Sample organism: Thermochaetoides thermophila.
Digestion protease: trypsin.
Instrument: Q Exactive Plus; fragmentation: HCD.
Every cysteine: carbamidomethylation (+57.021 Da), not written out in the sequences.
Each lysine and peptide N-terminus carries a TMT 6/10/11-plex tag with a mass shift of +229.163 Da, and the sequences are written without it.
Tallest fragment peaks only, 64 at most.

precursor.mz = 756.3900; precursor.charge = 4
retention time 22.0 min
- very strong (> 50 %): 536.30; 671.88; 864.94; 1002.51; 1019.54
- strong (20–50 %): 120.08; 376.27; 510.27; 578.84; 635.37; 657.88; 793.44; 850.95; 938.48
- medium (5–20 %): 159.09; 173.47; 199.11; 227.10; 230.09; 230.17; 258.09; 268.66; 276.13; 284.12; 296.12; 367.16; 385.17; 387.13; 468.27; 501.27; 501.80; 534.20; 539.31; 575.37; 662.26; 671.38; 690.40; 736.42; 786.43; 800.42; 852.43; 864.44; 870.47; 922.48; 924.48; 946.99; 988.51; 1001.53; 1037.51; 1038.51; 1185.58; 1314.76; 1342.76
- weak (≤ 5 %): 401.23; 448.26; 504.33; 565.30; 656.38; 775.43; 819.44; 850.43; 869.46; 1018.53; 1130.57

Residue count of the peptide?
Residues: 22.

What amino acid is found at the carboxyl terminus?
Lysine (K)

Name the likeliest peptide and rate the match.
THAPRPLPGWPCEFQPEGTVCK
Assignment confidence: almost certain, 99%

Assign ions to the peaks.
imm F = 120.08 | imm W = 159.09 | internal PE-28 = 199.11 | internal PE = 227.10 | internal PC-28 = 230.09 | whole tag = 230.17 | internal PC = 258.09 | y(2)^2 = 268.66 | internal FQ = 276.13 | internal PEG = 284.12 | y(1) = 376.27 | internal PEGT = 385.17 | internal PCE = 387.13 | b(10)^3 = 448.26 | b(2) = 468.27 | y(7)-18^2 = 501.27 | b(7)^2 = 501.80 | y(7)^2 = 510.27 | internal PCEF = 534.20 | y(2) = 536.30 | b(3) = 539.31 | y(8)-18^2 = 565.30 | b(9)^2 = 578.84 | y(3) = 635.37 | internal PCEFQ = 662.26 | b(10)^2 = 671.88 | y(4) = 736.42 | y(5) = 793.44 | b(12)^2 = 800.42 | y(20)^3 = 852.43 | b(13)^2 = 864.94 | y(6) = 922.48 | b(14)^2 = 938.48 | y(7)-18 = 1001.53 | b(15)^2 = 1002.51 | y(7) = 1019.54 | y(8)-17 = 1130.57 | b(19)-18^2 = 1185.58 | a(10) = 1314.76 | b(10) = 1342.76